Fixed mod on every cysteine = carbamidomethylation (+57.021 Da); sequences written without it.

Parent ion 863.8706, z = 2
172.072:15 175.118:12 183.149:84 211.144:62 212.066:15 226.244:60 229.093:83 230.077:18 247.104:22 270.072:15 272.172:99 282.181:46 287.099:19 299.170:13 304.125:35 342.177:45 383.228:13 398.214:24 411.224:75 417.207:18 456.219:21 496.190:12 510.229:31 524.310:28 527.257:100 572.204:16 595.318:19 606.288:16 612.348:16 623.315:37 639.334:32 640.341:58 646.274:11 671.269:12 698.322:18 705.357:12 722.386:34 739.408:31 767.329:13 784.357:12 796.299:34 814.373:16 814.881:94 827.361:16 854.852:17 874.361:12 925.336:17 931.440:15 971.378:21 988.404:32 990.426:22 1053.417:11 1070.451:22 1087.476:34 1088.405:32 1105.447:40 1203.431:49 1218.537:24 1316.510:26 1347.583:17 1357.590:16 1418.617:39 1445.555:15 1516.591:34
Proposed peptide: PLAEIDYEGQDGS[Phospho]PR
Certainty: firm
Modified residues: phosphorylation on S13
Error: +1.1 ppm
Stretches of unproven order: P1-L2, G9-D11, G12-S13
Marked peaks: 175.118 = y1, 272.172 = y2, 496.190 = y4, 796.299 = y7, 925.336 = y8, 1088.405 = y9, 1203.431 = y10, 1316.510 = y11, 1445.555 = y12, 1516.591 = y13, 211.144 = b2, 282.181 = b3, 411.224 = b4, 524.310 = b5, 639.334 = b6, 931.440 = b8, 398.214 = y4-98, 698.322 = y7-98, 827.361 = y8-98, 990.426 = y9-98, 1105.447 = y10-98, 1218.537 = y11-98, 1347.583 = y12-98, 1418.617 = y13-98, 1357.590 = b13-98, 183.149 = a2, 383.228 = a4, 814.881 = p-98(2+)

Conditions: Sample organism: Arabidopsis thaliana. Phosphopeptides enriched by HAMMOC (hydroxy acid-modified metal oxide chromatography); label-free quantification by data-dependent acquisition on a Q Exactive. The sample: strain: Col-0; genotype: wild type; material: root; treatment: abscisic acid (ABA); dose: 50 µM; time: 0 min; extract: phosphopeptide enrichment (HAMMOC). Digestion protease: trypsin. Instrument used: Q Exactive. Fragmentation used: HCD.